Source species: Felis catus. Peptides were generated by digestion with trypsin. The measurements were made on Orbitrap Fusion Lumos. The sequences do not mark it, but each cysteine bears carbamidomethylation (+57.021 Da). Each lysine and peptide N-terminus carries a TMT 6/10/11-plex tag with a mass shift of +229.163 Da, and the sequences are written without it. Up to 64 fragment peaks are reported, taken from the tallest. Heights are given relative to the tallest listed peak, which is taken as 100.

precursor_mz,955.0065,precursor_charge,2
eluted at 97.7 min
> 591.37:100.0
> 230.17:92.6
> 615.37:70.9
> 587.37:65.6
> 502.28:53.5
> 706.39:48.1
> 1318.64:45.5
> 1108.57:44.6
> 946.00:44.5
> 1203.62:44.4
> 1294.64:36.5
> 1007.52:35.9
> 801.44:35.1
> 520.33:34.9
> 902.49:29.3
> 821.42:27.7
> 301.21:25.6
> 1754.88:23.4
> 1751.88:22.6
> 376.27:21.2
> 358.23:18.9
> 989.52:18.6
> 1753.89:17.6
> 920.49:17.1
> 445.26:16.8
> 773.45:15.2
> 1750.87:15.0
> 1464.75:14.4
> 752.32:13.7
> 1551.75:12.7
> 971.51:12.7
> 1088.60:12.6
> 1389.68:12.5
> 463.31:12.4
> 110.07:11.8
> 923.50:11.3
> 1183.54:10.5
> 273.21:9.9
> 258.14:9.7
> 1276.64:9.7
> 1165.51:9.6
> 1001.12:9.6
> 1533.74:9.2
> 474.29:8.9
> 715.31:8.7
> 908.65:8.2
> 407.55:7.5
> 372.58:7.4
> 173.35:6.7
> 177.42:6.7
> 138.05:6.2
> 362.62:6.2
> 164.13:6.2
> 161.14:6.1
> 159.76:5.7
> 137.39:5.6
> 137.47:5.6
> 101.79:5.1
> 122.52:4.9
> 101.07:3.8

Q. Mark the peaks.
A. 376.27 y1 +K; 463.31 y2 +S; 520.33 y3 +G; 591.37 y4 +A; 706.39 y5 +D; 821.42 y6 +D; 920.49 y7 +V; 1007.52 y8 +S; 1108.57 y9 +T; 1294.64 y10 +W; 1464.75 y12 +GI; 301.21 b1 +A; 358.23 b2 +G; 445.26 b3 +S; 502.28 b4 +G; 615.37 b5 +I; 801.44 b6 +W; 902.49 b7 +T; 989.52 b8 +S; 1088.60 b9 +V; 1203.62 b10 +D; 1318.64 b11 +D; 1389.68 b12 +A; 1533.74 b14 +GS; 1276.64 y10-18; 971.51 b8-18; 273.21 a1; 474.29 a4; 587.37 a5; 773.45 a6; 946.00 precursor-18^2+; 258.14 SGI internal; 230.17 cleaved tag

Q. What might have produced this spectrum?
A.
1. AGSGIWTSVDDAGSK (near certain, 99%)